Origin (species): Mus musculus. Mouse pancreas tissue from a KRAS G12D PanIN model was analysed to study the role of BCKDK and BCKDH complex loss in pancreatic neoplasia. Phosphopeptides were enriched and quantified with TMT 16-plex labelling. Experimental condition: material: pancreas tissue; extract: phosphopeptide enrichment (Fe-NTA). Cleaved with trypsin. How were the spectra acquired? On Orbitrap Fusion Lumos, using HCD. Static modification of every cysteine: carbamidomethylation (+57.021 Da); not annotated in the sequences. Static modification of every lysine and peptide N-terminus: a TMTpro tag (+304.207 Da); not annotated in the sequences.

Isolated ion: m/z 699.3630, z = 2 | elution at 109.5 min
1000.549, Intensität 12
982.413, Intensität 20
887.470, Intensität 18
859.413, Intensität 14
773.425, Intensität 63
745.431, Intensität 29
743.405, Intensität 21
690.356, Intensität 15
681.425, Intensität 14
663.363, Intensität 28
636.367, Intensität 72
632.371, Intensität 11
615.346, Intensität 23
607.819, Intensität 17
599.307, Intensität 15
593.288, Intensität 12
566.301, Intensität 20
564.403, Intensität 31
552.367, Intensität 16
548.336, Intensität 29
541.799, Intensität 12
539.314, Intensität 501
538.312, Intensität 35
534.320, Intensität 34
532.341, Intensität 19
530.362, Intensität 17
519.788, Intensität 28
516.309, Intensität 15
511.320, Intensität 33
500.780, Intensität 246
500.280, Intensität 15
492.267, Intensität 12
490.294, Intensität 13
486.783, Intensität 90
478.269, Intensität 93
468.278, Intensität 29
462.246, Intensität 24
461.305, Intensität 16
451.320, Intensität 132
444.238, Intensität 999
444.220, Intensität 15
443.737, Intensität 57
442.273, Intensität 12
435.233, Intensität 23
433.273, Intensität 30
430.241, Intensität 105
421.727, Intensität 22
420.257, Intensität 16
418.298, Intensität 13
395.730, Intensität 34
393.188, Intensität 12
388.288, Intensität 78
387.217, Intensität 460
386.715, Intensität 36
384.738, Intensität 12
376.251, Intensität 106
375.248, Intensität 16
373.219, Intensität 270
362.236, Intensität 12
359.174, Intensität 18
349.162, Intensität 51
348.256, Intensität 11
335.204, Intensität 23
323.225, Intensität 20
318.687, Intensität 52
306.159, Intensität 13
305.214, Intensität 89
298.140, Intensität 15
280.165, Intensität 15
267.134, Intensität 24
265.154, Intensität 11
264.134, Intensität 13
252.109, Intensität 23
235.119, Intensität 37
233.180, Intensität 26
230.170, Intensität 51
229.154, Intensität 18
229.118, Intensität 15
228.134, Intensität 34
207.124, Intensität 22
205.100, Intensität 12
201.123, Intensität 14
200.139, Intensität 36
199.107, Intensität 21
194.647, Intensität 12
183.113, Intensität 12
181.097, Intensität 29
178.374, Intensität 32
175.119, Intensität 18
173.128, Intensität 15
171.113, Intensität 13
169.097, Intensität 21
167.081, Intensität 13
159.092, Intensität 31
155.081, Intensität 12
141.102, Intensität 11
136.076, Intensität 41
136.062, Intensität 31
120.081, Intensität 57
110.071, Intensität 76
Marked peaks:
- immonium H, 110.07
- immonium F, 120.08
- immonium Y, 136.08
- internal-NL-CO, 200.14
- internal-PH-CO, 207.12
- internal-NL, 228.13
- internal-PH, 235.12
- internal-HN, 252.11
- y2, 267.13
- cleaved tag, 305.21
- a1, 348.26
- internal-PHN, 349.16
- internal-NLM, 359.17
- b1, 376.25
- b4++, 387.22
- b5-H2O++, 435.23
- b5++, 444.24
- internal-PHNL, 462.25
- b6-NH3++, 492.27
- b6++, 500.78
- a2, 511.32
- b2, 539.31
- b7++, 566.30
- internal-PHNLM, 593.29
- b8-H2O++, 607.82
- b3, 636.37
- precursor-H2O++, 690.36
- a4, 745.43
- b4, 773.43
- y7, 859.41
- b5, 887.47
- b6, 1000.55
Peptide matches:
1) AYPHNLMTF | fairly confident
PTMs: only the fixed ones
Calculated mass: 1396.7134 Da
Precursor mass error: -1.4 ppm
Explained intensity: 61%
Cleavages seen: 7 of 8
Organism: Mus musculus
Stretches of unproven order: T8-F9